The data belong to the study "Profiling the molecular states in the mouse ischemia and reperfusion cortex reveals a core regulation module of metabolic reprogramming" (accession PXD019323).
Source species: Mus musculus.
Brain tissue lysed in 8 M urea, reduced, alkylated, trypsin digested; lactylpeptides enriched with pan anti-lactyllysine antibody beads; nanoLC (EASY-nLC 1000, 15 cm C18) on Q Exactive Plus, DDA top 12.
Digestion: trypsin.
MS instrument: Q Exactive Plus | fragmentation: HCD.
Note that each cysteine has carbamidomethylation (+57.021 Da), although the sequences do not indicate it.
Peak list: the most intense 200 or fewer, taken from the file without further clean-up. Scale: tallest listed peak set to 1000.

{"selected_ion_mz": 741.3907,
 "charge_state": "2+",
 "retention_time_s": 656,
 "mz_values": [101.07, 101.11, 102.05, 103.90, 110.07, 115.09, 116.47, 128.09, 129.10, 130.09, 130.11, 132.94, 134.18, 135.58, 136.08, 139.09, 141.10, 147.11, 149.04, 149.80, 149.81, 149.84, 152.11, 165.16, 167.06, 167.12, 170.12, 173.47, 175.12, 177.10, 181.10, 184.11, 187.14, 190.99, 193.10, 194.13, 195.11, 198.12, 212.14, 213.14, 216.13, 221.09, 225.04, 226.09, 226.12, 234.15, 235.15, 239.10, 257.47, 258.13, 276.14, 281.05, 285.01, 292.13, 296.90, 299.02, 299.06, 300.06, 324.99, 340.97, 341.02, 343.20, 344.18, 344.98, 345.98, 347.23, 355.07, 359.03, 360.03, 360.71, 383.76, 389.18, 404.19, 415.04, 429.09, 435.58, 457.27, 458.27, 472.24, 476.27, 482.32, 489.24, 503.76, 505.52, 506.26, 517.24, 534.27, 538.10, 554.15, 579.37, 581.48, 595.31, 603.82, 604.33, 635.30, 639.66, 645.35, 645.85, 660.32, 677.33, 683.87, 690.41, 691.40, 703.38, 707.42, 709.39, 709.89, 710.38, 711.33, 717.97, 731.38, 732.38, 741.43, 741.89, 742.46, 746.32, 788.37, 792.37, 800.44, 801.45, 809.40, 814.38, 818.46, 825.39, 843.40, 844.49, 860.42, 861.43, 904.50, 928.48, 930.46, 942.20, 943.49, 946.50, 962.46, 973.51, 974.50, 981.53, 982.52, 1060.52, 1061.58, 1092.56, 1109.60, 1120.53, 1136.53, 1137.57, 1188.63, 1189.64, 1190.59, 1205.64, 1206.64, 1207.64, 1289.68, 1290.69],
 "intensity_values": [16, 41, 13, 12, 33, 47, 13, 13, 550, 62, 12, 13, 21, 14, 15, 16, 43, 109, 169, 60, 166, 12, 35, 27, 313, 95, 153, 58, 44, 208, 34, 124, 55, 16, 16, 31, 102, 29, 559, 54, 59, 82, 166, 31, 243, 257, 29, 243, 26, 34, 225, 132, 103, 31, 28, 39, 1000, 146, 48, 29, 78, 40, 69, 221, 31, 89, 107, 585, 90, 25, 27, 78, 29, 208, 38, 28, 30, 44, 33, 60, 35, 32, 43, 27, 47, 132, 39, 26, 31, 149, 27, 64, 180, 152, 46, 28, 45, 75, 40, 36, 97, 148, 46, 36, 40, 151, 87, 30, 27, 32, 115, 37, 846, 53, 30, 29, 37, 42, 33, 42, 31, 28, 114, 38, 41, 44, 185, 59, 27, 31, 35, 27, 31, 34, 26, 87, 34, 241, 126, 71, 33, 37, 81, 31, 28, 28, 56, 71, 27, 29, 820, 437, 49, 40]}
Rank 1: KM(ox)PQYQK(hib)ELSK
ID confidence: 90%
Chemical formula: C65H108N16O21S; Calculated mass: 1480.7596 Da; Precursor mass error: +4.9 ppm; Cleavages seen: 10 of 10; Protein: Syntaxin-binding protein 1 (Stxbp1, O08599); Position in protein: 333-343; Precursor neutral mass: 1480.767 Da
Fragment annotation:
mz,ion
147.11,y1
234.15,y2
347.23,y3
476.27,y4
690.41,y5
818.46,y6
981.53,y7
1109.60,y8
1206.64,y9
603.82,y9^2
677.33,y10^2
276.14,b2
792.37,b6
503.76,b7^2
129.10,y1-H2O
130.09,y1-NH3
216.13,y2-H2O
458.27,y4-H2O
801.45,y6-NH3
1092.56,y8-NH3
1188.63,y9-H2O
595.31,y9-NH3^2
1289.68,y10-CH4SO
645.35,y10-CH4SO^2
212.14,b2-CH4SO
258.13,b2-H2O
101.11,a1
709.39,precursor-CH4SO^2
389.18,int. PQY
457.27,int. K(hib)EL
472.24,int. QK(hib)E
506.26,int. YQK(hib)
517.24,int. PQYQ
635.30,int. YQK(hib)E
731.38,int. PQYQK(hib)
860.42,int. PQYQK(hib)E
101.07,imm(Q)
102.05,imm(E)
136.08,imm(Y)
130.11,y1-H2O iso1
213.14,b2-CH4SO iso1
235.15,y2 iso1
604.33,y9^2 iso1
709.89,precursor-CH4SO^2 iso1
732.38,int. PQYQK(hib) iso1
861.43,int. PQYQK(hib)E iso1
1189.64,y9-H2O iso1
1207.64,y9 iso1
1290.69,y10-CH4SO iso1